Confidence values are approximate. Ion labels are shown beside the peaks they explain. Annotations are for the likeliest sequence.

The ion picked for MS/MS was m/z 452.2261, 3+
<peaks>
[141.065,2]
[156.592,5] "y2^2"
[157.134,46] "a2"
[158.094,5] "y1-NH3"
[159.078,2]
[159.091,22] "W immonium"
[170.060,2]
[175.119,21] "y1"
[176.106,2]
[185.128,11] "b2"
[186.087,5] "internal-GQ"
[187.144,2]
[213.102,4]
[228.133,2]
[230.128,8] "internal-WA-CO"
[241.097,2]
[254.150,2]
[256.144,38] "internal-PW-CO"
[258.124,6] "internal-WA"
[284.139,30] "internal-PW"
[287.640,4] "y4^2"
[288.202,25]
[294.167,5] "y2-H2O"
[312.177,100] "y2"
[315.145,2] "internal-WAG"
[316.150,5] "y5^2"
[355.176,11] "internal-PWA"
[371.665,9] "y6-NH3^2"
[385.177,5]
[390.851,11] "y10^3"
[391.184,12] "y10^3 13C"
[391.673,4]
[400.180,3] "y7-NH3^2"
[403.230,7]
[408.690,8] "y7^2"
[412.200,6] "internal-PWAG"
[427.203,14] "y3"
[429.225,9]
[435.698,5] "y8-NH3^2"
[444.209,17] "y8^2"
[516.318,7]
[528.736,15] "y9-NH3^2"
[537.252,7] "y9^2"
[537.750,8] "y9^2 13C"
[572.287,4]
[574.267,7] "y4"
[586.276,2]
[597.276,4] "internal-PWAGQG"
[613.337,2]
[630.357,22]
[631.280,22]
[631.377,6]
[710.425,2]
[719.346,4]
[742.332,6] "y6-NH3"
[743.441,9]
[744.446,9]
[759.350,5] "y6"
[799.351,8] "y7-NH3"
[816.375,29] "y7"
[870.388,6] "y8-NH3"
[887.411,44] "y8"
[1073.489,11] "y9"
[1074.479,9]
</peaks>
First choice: ALPWAGQGFDHR
Assignment confidence: 0.99
Modified residues: none | Formula: C62H87N19O16 | Calculated mass: 1353.6578 Da | Error: -1.0 ppm | Matched intensity: 77% | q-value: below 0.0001 | Protein match: Uroporphyrinogen decarboxylase (B9G79_02225, A0A1Z3N4R5) | Organism: Bdellovibrio bacteriovorus | Residues whose order the peaks leave open: A1-L2

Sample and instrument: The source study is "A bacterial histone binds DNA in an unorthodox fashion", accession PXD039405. Sample conditions: organism: Bdellovibrio bacteriovorus; material: cells; extract: whole cell extract; method: Q Exactive, HCD, 120 min gradient. The sample was digested using trypsin. MS2 fragmentation method: HCD.